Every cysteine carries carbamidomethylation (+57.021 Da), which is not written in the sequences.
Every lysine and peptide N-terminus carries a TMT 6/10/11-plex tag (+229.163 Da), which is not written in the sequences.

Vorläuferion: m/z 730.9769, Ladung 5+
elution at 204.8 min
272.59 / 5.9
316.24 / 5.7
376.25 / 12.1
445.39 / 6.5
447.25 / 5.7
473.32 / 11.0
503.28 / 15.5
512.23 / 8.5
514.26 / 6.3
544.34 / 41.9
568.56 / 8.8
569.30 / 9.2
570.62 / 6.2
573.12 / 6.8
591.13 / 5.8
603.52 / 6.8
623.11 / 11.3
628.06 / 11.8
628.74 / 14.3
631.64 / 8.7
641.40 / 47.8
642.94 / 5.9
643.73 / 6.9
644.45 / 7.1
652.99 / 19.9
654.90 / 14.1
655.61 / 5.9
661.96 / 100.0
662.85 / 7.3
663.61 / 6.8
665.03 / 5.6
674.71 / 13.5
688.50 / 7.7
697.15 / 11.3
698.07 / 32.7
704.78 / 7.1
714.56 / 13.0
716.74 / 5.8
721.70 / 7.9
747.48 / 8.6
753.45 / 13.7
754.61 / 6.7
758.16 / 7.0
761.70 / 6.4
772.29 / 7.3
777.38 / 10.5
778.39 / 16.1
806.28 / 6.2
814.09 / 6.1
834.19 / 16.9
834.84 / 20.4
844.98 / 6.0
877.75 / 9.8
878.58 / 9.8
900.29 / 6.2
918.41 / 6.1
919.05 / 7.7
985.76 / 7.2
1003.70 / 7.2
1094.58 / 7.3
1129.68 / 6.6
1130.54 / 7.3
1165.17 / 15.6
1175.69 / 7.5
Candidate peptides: {"GASPVPESSLTADLLSVDAFAAPS[Phospho]PASTASPAK": 0.30, "GASPVPESSLTADLLSVDAFAAPSPAS[Phospho]TASPAK": 0.25, "GASPVPESSLTADLLSVDAFAAPSPAST[Phospho]ASPAK": 0.20, "GASPVPESSLTADLLSVDAFAAPSPASTAS[Phospho]PAK": 0.15}
Same sequence; the site is what is uncertain.
Species: Mus musculus
Assignments, taking the likeliest candidate: 661.96 y(11)++; 641.40 b(5); 544.34 y(3); 1165.17 b(22)++; 376.25 y(1); 1129.68 b(21)++; 445.39 b(3); 316.24 y(4)++; 447.25 y(2)

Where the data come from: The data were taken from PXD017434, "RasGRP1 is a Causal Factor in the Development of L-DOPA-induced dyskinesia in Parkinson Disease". The sample under study is from Mus musculus. Experimental condition: material: striatum; treatment: L-DOPA; extract: phosphopeptide enrichment (Fe-NTA). The protein sample was treated with trypsin for digestion. How were the spectra acquired? On Orbitrap Fusion, using CID. Fragment tolerance: 0.5 m/z.